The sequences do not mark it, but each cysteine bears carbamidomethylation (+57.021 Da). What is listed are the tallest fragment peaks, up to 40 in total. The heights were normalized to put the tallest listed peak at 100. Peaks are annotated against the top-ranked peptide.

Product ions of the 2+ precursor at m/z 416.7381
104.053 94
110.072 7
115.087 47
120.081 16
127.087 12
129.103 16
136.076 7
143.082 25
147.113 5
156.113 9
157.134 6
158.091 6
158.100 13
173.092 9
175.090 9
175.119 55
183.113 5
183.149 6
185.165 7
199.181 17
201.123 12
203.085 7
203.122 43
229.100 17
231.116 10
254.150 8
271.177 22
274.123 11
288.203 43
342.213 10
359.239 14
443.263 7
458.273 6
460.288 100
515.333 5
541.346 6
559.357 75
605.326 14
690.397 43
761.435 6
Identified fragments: y1 +R (175.119) | y2 +L (288.203) | y3 +A (359.239) | y4 +T (460.288) | y5 +V (559.357) | y6 +M (690.397) | y7 +A (761.435) | b2 +AA (143.082) | b3 +M (274.123) | y1-NH3 (158.091) | y2-NH3 (271.177) | y3-NH3 (342.213) | y4-NH3 (443.263) | y5-H2O (541.346) | a2 (115.087) | internal TA (173.092) | internal AM-CO (175.090) | internal VT-H2O (183.113) | internal VT (201.123) | internal AM (203.085) | internal MV-CO (203.122) | internal MV (231.116) | imm(M) (104.053)
Matches:
  AAMVTALR (0.99)
Molecular formula: C35H65N11O10S | Mass error: -2.4 ppm | Explained intensity: 80% | Backbone bonds with an ion: 7 of 7 | From protein: Inhibin beta B chain (INHBB, P09529) | Organism: Homo sapiens | Measured neutral mass: 831.462 Da

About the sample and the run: The origin of the sample is Homo sapiens. Digest: trypsin. Fragmentation by HCD; spectra measured on Q Exactive.